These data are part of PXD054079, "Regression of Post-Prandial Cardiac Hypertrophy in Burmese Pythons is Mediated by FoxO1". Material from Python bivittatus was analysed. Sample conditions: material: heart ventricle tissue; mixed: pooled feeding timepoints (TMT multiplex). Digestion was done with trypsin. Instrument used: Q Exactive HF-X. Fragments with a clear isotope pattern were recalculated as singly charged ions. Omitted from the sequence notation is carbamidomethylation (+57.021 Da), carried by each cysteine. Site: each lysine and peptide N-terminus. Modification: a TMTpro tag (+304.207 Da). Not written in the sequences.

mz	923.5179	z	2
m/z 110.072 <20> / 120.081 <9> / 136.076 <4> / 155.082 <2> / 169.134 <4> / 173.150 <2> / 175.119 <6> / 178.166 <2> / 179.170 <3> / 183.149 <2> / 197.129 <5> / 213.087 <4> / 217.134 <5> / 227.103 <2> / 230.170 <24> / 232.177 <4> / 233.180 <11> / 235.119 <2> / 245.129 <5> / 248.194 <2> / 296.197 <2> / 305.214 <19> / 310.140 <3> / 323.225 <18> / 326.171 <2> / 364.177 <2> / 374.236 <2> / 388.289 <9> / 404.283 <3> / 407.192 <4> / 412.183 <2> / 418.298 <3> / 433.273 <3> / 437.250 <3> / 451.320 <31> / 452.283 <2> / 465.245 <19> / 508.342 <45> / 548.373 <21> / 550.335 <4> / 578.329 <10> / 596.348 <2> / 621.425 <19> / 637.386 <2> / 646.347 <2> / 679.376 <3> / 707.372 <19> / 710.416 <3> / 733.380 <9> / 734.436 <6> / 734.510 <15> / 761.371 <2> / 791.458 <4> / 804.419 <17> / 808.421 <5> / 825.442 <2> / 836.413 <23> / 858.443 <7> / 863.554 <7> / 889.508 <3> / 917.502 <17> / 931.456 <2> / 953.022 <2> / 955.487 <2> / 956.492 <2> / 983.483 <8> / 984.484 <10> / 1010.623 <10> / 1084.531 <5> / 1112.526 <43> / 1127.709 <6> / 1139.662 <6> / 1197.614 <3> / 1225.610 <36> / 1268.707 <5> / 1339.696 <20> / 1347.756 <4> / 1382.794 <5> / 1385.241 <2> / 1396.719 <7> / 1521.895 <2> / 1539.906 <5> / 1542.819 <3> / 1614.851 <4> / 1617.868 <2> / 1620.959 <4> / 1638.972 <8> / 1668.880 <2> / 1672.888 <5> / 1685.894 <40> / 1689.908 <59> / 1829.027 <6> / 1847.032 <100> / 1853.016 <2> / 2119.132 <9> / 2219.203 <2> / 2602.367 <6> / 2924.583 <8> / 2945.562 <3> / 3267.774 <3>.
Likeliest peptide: CLEEFELLGK
Confidence: 99%
PTMs: only the fixed ones
Intensity explained: 37%
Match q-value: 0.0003
Source protein: Eukaryotic translation initiation factor 3 subunit C (LOC103050361, A0A9F2KTP4)
Precursor neutral mass: 1845.021 Da
Peak labels: y1 at 451.320; y2 at 508.342; y3 at 621.425; y4 at 734.510; y5 at 863.554; y6 at 1010.623; y7 at 1139.662; y8 at 1268.707; b1 at 465.245; b2 at 578.329; b3 at 707.372; b4 at 836.413; b5 at 983.483; b6 at 1112.526; b7 at 1225.610; a1 at 437.250; a2 at 550.335; a3 at 679.376; a4 at 808.421; a5 at 955.487; a6 at 1084.531; a7 at 1197.614; immonium F at 120.081; whole tag at 305.214; a5+i at 956.492